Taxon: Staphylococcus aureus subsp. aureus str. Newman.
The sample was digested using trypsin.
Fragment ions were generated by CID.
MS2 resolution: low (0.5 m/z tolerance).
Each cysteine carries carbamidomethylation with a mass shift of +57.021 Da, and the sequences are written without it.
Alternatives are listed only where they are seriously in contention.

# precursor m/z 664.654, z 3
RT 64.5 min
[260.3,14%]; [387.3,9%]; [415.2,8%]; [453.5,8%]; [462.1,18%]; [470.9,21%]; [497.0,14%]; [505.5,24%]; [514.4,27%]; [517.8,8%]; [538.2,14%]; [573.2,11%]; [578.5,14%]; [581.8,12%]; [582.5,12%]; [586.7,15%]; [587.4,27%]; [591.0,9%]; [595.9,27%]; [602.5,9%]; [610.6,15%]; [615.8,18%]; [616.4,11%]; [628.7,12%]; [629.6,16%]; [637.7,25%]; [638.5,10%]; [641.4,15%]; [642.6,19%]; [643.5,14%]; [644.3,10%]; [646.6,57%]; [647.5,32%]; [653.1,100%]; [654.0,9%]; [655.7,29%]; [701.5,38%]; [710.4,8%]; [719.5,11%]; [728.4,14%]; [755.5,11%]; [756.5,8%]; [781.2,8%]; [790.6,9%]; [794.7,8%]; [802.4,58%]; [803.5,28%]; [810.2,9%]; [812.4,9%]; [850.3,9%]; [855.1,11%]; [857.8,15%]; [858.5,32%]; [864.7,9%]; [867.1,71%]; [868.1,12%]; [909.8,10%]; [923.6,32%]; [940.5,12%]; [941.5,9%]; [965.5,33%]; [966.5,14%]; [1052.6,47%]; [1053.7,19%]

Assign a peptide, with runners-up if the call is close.
KHFDLNGQSYTYYDLK (confidence 0.99)

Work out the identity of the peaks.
[(867.1, "b(14)++"), (802.4, "y(6)"), (646.6, "b(11)++"), (1052.6, "y(8)"), (701.5, "y(5)"), (965.5, "y(7)"), (923.6, "b(15)++"), (803.5, "y(6) isotope"), (595.9, "b(10)++"), (514.4, "b(9)++"), (470.9, "b(8)++"), (1053.7, "y(8) isotope"), (641.4, "b(5)"), (260.3, "y(2)"), (966.5, "y(7) isotope"), (538.2, "y(4)"), (940.5, "b(8)"), (755.5, "b(6)"), (812.4, "b(7)"), (591.0, "y(9)++"), (941.5, "b(8) isotope"), (790.6, "y(13)++")]

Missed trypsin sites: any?
The peptide has 1, after K1.

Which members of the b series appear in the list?
b5, b6, b7, b8, b9, b10, b11, b14 and b15.

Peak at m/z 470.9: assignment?
m/z 470.9 is labelled b(8)++, which refers to the first 8 residues (KHFDLNGQ), charge 2+.

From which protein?
Aconitate hydratase A (acnA, P63433), residues 11 to 26.